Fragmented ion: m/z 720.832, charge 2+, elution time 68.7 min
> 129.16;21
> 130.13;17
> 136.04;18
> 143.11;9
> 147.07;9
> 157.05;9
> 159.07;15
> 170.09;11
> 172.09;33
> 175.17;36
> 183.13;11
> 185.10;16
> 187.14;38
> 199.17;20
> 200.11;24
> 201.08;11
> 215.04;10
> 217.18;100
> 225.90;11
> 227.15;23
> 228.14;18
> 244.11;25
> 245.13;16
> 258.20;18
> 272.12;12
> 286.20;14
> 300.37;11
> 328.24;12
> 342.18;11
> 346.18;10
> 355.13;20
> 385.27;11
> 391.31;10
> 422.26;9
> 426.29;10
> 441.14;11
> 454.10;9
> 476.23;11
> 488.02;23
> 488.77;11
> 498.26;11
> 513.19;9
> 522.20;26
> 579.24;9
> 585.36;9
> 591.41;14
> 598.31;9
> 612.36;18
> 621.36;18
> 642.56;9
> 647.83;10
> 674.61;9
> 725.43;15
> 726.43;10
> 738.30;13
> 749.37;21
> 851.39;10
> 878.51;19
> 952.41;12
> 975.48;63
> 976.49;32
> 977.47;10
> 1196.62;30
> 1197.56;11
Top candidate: MIDETLFDAEEK [0.99]
Chemical formula: C62H97N13O24S | Theoretical neutral mass: 1439.6490 Da | Backbone bonds with an ion: 7 of 11 | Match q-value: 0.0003 | Protein: Ribosome-recycling factor (frr, A0QVE0) | Species: Mycolicibacterium smegmatis | Precursor neutral mass: 1439.649 Da | Residues whose order the peaks leave open: M1-I2, D3-E4, A9-E11
Annotated peaks: {"129.16": "y1-H2O+", "147.07": "y1+", "217.18": "a2+", "227.15": "b2-H2O+", "258.20": "y2-H2O+", "342.18": "b3-H2O+", "426.29": "y7++", "476.23": "y4+", "591.41": "y5+", "738.30": "y6+", "851.39": "y7+", "952.41": "y8+", "1196.62": "y10+", "1197.56": "y10+ isotope"}

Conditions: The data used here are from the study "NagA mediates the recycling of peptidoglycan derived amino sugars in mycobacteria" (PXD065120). This one is from Mycolicibacterium smegmatis. Protease: trypsin. These spectra were measured on Orbitrap Fusion. Fragment m/z values are accurate only to about 0.5.